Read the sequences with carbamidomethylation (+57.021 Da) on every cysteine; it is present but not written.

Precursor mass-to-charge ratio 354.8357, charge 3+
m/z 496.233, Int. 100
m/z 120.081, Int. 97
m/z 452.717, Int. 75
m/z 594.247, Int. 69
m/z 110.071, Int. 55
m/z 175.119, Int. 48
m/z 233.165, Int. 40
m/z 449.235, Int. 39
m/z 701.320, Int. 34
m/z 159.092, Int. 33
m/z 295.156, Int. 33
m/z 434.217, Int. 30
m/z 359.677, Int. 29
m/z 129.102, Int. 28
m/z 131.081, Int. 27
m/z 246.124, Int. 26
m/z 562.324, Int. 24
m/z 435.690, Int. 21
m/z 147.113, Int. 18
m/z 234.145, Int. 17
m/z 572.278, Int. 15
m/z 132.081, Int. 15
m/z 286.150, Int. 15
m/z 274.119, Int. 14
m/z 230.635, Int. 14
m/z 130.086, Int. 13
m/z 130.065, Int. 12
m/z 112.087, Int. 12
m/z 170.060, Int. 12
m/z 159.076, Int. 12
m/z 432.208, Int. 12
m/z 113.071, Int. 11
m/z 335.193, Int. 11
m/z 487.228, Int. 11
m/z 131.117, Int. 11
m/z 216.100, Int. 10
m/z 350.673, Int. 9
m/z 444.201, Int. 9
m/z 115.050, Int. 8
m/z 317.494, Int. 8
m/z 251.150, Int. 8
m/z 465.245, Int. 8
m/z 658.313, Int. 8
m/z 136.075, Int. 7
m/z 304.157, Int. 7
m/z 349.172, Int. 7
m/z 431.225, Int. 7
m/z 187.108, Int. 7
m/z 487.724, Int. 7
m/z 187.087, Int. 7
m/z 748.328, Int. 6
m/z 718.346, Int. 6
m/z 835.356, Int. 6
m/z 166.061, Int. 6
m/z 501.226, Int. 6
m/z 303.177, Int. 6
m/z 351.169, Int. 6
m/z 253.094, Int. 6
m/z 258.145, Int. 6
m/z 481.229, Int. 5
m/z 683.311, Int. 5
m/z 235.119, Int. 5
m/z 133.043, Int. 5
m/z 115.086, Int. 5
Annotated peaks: imm. R-NH3 at 112.087; a2 at 131.081; b2 at 159.076; imm. W at 159.092; y1 at 175.119; y3++ at 230.635; int SW-CO at 246.124; int SW at 274.119; y2-H2O at 286.150; y4++ at 295.156; y2 at 304.157; y5-H2O++ at 350.673; y5++ at 359.677; b7-H2O++ at 435.690; y6-NH3++ at 444.201; y6++ at 452.717; y7-H2O++ at 487.228; y7-NH3++ at 487.724; y7++ at 496.233; y4-NH3 at 572.278; y5-NH3 at 701.320; y5 at 718.346
First choice: ASWEERER
Estimated confidence: 99%
Modified residues: none
Precursor mass error: -3.5 ppm
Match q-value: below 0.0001
Source protein: Nucleoprotein TPR (Tpr, F6ZDS4)
Protein positions: 1203-1210
Taxon: Mus musculus

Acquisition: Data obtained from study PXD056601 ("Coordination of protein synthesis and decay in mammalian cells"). Sample from Mus musculus. The proteins had been digested by trypsin. Setup: Orbitrap Exploris 480, HCD.